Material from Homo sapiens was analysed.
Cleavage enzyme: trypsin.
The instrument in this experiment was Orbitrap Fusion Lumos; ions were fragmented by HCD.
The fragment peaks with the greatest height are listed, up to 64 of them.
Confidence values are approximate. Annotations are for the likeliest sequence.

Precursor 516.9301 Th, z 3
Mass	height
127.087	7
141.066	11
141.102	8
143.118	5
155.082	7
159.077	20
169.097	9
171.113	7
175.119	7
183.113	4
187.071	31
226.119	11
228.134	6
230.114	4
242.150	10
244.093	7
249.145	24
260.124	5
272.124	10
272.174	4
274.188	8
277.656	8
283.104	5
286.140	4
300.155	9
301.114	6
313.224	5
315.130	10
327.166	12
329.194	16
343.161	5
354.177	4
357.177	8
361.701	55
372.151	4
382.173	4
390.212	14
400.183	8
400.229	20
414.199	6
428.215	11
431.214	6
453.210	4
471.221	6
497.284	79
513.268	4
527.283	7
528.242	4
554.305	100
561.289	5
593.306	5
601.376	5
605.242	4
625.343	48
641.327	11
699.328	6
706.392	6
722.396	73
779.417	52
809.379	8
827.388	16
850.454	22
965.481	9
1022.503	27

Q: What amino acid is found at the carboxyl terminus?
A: Arginine, symbol R.

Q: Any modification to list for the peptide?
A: Yes, namely deamidation on N8.

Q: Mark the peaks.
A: 175.119 [y1]; 272.174 [y2]; 329.194 [y3]; 400.229 [y4]; 497.284 [y5]; 249.145 [y5 2+]; 554.305 [y6]; 277.656 [y6 2+]; 625.343 [y7]; 722.396 [y8]; 361.701 [y8 2+]; 779.417 [y9]; 390.212 [y9 2+]; 850.454 [y10]; 965.481 [y11]; 1022.503 [y12]; 561.289 [y13 2+]; 187.071 [b2]; 300.155 [b3]; 357.177 [b4]; 428.215 [b5]; 527.283 [b6]; 699.328 [b8]; 827.388 [b10]; 809.379 [b10-H2O]; 159.077 [a2]; 127.087 [int(GP-CO)]; 141.102 [int(PA-CO)]; 143.118 [int(IG-CO)]; 155.082 [int(GP)]; 169.097 [int(PA)]; 171.113 [int(IG)]; 226.119 [int(AGP)]; 228.134 [int(GAV)]; 242.150 [int(IGA)]; 244.093 [int(GN[Deamidated]A)]; 272.124 [int(VGN[Deamidated])]; 301.114 [int(GN[Deamidated]AG)]; 343.161 [int(AVGN[Deamidated])]

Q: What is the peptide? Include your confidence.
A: GEIGAVGN[Deamidated]AGPAGPAGPR, secure

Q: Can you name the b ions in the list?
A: b2, b3, b4, b5, b6, b8 and b10.

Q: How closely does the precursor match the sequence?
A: By calculation the m/z is 516.9303, which means an error of -0.5 ppm.